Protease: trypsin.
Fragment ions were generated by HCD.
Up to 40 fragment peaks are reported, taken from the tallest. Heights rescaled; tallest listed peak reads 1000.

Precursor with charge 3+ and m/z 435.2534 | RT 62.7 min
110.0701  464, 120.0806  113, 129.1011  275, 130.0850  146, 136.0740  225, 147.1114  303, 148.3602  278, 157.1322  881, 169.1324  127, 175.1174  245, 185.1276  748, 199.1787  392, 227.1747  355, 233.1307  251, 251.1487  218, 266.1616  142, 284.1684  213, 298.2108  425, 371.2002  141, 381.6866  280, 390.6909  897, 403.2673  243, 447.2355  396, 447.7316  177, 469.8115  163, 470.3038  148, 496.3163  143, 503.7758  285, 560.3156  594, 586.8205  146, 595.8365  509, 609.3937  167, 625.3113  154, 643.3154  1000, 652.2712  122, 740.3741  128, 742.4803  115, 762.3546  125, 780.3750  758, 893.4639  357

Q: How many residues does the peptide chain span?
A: Residue count: 12.

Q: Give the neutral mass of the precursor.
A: 1302.738 Da = 3 × (m/z − 1.00728).

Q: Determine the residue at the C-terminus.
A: K (lysine).

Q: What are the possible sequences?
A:
  LALLLHGSQSHK (prob. 99%)

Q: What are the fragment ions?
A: y1 (147.1114); y2 (284.1684); y3 (371.2002); y6 (643.3154); y7 (780.3750); y7++ (390.6909); y8 (893.4639); y8++ (447.2355); y9++ (503.7758); y10++ (560.3156); y11++ (595.8365); b2 (185.1276); b3 (298.2108); y1-H2O (129.1011); y1-NH3 (130.0850); y2-H2O (266.1616); y6-H2O (625.3113); y7-H2O (762.3546); y7-H2O++ (381.6866); y11-H2O++ (586.8205); a2 (157.1322); internal LL-CO (199.1787); internal LL (227.1747); internal LH (251.1487); imm(H) (110.0701)